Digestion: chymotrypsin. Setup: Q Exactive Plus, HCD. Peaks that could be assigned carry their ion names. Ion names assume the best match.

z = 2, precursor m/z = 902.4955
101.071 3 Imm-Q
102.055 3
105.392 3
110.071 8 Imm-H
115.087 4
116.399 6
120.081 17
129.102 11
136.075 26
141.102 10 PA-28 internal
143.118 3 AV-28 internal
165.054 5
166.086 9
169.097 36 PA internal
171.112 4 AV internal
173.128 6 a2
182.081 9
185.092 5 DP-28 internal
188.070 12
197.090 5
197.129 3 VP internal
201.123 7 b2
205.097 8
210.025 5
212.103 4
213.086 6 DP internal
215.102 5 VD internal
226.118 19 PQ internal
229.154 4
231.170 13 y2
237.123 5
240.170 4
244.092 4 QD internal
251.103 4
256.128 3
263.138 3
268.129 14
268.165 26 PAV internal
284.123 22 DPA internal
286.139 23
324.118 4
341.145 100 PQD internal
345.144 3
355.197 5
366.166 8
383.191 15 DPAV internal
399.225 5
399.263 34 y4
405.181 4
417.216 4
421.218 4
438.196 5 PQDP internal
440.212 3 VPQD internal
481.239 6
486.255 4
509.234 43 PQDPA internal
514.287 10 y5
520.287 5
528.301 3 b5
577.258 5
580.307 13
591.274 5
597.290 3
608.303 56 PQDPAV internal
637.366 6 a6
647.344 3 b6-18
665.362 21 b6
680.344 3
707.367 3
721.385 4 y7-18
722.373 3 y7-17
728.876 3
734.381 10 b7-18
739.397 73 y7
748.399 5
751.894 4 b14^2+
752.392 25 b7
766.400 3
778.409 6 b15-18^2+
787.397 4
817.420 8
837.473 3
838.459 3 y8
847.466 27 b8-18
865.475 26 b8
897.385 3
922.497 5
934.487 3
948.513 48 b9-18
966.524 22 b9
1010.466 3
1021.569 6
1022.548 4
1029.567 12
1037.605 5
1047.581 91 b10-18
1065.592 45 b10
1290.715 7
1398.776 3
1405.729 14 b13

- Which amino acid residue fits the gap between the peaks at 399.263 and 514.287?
  Difference 115.024, in line with aspartate (D) (residue mass 115.027).

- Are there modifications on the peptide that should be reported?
  Negative.

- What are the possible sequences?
  SIVDLHSITVPQDPAVL
Conf.: firm